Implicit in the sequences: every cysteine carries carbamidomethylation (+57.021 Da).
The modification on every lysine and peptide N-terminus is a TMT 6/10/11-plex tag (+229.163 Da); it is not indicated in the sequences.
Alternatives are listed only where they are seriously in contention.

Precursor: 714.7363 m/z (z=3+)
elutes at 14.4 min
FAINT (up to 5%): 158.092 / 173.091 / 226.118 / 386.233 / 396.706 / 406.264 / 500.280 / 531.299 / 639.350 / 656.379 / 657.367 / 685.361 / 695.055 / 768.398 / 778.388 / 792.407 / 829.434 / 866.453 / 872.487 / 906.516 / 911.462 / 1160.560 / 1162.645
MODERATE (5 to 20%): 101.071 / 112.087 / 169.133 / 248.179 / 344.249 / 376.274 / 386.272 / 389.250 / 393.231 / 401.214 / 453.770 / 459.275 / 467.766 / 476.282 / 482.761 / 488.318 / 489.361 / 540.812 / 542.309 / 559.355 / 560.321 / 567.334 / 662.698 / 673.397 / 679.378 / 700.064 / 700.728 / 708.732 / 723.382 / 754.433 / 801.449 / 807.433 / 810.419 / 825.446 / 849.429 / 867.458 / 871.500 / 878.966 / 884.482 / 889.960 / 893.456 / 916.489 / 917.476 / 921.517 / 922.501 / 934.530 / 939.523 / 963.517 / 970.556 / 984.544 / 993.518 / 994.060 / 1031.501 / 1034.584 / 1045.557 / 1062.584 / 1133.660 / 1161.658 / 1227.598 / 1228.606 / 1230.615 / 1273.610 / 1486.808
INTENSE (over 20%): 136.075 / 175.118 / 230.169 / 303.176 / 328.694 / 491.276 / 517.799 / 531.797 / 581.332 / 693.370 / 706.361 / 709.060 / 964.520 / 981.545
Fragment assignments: y1 +R = 175.118, y3 +PE = 401.214, y5 +VR = 656.379, y5++ = 328.694, y7 +VE = 884.482, y8 +P = 981.545, y8++ = 491.276, y9++ +V = 540.812, y15++ = 829.434, y16++ +V = 878.966, b1 +R = 386.272, b6++ = 386.233, b7 +Y = 934.530, b7++ = 467.766, b8 +Q = 1062.584, b8++ = 531.797, b9 +V = 1161.658, b9++ = 581.332, b12 +PVE = 1486.808, b14++ +VR = 871.500, b16++ +PE = 984.544, y1-NH3 = 158.092, y5-NH3 = 639.350, y6-NH3 = 768.398, y7-NH3 = 867.458, y8-NH3 = 964.520, y8-NH3++ = 482.761, y14-NH3++ = 792.407, b6-NH3 = 754.433, b8-NH3 = 1045.557, a9 = 1133.660, p-H2O+++ = 708.732, p-NH3+++ = 709.060, int(AT) = 173.091, imm. Q = 101.071, imm. R-NH3 = 112.087, imm. Y = 136.075, tag ion = 230.169
Peptide call: RVGGATYQVPVEVRPER - 99%
PTMs: only the fixed ones
Formula: C91[13C]4H157N28[15N]O27
Theoretical neutral mass: 2141.1908 Da
Precursor error: -1.8 ppm
Intensity explained: 51%
Bonds covered: 10 of 16
Protein match: Small ribosomal subunit protein uS7 (rpsG, A0A222EY10)
Position in protein: 79-95
Protein's organism: Qipengyuania flava

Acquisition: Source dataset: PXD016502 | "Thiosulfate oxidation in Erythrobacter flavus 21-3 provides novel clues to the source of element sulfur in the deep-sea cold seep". Derived from Qipengyuania flava. The sample: strain: 21-3; genome: CP032228; material: cells; genotype: wild type; medium: 2216E marine broth in artificial seawater. The proteins were cleaved with trypsin. Data were collected with HCD fragmentation on Q Exactive Plus.